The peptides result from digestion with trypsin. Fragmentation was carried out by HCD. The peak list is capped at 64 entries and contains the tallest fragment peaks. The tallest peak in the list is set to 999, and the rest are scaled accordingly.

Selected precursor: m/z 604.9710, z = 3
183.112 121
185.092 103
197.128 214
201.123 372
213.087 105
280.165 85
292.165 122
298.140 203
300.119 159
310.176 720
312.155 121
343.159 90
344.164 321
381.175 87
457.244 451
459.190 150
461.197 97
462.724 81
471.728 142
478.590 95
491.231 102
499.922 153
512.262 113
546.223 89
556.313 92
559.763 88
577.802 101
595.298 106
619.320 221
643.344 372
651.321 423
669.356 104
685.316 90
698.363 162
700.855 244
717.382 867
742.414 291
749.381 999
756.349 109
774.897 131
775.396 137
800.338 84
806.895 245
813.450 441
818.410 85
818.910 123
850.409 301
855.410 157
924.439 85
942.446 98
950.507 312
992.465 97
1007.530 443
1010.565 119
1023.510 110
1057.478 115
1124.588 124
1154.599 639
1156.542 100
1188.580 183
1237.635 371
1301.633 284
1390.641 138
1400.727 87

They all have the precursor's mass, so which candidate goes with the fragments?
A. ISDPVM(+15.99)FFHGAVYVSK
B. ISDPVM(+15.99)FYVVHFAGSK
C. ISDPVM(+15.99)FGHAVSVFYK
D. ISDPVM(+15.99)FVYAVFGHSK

C; ISDPVM(+15.99)FGHAVSVFYK. The number of matched b and y ions is 12 for A, 12 for B, 17 for C and 12 for D.

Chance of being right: 0.99
Annotation: y2 = 310.176, y3 = 457.244, y4 = 556.313, y5 = 643.344, y6 = 742.414, y7 = 813.450, y8 = 950.507, y9 = 1007.530, y10 = 1154.599, y10^2 = 577.802, y11 = 1301.633, y11^2 = 651.321, y12^2 = 700.855, y13^2 = 749.381, y13^3 = 499.922, y14^2 = 806.895, y15^2 = 850.409, b2 = 201.123, y2-18 = 292.165, y11-64 = 1237.635, y11-64^2 = 619.320, y13-64^2 = 717.382, y14-64^2 = 774.897, y15-64^2 = 818.410, b2-18 = 183.112, b3-18 = 298.140, int(DP-28) = 185.092, int(PV) = 197.128, int(DP) = 213.087, int(SDP) = 300.119, int(DPV) = 312.155, int(PVM(+15.99)) = 344.164, int(DPVM(+15.99)) = 459.190, int(PVM(+15.99)F) = 491.231, int(PVM(+15.99)FGH) = 685.316, y14-64^2 iso1 = 775.396, y15-64^2 iso1 = 818.910